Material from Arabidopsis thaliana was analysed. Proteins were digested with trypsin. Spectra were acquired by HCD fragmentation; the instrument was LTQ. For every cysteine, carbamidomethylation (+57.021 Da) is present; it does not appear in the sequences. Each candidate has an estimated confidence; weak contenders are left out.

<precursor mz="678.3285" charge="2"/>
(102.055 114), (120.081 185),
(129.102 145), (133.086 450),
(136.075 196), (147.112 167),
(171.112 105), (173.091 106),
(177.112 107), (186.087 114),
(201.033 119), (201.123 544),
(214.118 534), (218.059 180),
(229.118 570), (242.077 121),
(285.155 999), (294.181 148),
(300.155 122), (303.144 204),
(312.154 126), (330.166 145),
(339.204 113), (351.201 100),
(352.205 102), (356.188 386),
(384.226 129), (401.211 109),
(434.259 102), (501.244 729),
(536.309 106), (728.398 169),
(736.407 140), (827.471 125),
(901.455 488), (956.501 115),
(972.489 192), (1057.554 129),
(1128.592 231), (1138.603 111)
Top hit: GCDSSLSILEFK (confidence 90%)
Mods: only the fixed ones
Calculated mass: 1354.6439 Da
Backbone bonds with an ion: 4 of 11
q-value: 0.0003
Measured neutral mass: 1354.642 Da
Order not shown by the fragments: G1-C2, D3-I8, L9-E10
Ion assignments:
102.06 → Imm-E
120.08 → Imm-F
129.10 → y1-H2O
147.11 → y1
218.06 → b2
294.18 → y2
536.31 → y4
1138.60 → y10
Looks chimeric with: VEATEVFFSVTK [z=2] - b2 229.12, b3 300.16, y4 434.26, y6 728.40, y7 827.47, y9 1057.55, y10 1128.59